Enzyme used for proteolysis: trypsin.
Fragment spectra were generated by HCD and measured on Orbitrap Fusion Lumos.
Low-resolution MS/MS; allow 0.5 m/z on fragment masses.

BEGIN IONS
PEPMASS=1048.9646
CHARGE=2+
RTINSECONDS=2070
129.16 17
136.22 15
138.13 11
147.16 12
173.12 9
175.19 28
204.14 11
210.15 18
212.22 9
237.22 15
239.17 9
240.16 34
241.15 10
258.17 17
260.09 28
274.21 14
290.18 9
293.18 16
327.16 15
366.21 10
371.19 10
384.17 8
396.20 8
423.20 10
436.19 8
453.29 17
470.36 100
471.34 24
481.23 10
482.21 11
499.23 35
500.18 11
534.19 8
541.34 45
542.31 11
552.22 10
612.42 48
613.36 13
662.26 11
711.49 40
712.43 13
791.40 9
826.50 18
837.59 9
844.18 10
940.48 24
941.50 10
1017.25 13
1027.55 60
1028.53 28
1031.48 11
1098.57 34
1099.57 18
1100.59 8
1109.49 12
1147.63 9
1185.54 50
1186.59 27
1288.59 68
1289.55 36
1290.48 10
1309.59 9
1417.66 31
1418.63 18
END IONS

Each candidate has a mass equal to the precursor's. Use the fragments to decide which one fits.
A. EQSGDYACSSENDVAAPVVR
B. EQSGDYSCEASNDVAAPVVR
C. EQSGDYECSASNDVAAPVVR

C

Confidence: 99%
Fragment ions: 470.36 y4 | 1288.59 y13 | 1027.55 y10 | 1185.54 y12 | 612.42 y6 | 541.34 y5 | 711.49 y7 | 1289.55 y13 iso1 | 499.23 b5-H2O | 240.16 b2-H2O | 1098.57 y11 | 1417.66 y14 | 175.19 y1 | 1028.53 y10 iso1 | 1186.59 y12 iso1 | 940.48 y9 | 471.34 y4 iso1 | 1418.63 y14 iso1 | 1099.57 y11 iso1 | 826.50 y8 | 453.29 y4-NH3 | 258.17 b2 | 136.22 immonium Y | 327.16 b3-H2O | 274.21 y2 | 712.43 y7 iso1 | 613.36 y6 iso1 | 662.26 b6-H2O | 542.31 y5 iso1 | 941.50 y9 iso1 | 384.17 b4-H2O